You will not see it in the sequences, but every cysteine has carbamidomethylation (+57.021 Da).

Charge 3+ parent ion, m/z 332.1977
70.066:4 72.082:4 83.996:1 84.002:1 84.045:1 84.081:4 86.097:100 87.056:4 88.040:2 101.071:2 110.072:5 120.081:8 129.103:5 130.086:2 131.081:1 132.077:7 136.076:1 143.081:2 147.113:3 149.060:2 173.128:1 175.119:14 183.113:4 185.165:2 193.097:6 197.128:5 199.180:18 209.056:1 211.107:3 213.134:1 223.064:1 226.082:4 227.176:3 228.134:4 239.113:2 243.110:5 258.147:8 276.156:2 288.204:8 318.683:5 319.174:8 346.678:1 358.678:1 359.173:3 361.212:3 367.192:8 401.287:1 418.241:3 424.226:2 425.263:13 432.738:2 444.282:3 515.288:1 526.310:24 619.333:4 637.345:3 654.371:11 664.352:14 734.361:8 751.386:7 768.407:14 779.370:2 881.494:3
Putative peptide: LLNQTHLR - secure
Chemical formula: C43H75N15O12 | Calculated monoisotopic mass: 993.5720 Da | Explained intensity: 65% | Bond coverage: 7 of 7 | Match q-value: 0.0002 | Termini: one end was not made by the enzyme | Order not shown by the fragments: none
Identified fragments: 175.119 = y1, 288.204 = y2, 425.263 = y3, 213.134 = y3(2+), 526.310 = y4, 654.371 = y5, 768.407 = y6, 881.494 = y7, 227.176 = b2, 637.345 = y5-NH3, 318.683 = y5-H2O(2+), 319.174 = y5-NH3(2+), 751.386 = y6-NH3, 432.738 = y7-NH3(2+), 199.180 = a2, 228.134 = LN internal, 239.113 = TH internal, 243.110 = NQ internal, 84.045 = Imm-Q-NH3, 86.097 = Imm-L/I, 87.056 = Imm-N, 101.071 = Imm-Q, 110.072 = Imm-H

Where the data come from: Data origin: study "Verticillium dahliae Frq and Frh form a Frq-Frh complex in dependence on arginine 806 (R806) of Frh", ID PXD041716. The material is from Verticillium dahliae JR2. Sample conditions: strain: JR2; material: mycelium; medium: simulated xylem medium; time: 2 days; extract: GFP pull-down eluate. Protein digestion was performed with trypsin. Instrument: Q Exactive HF. Peaks come from MaxQuant's processed lists, in which most multiply charged fragments are given as 1+.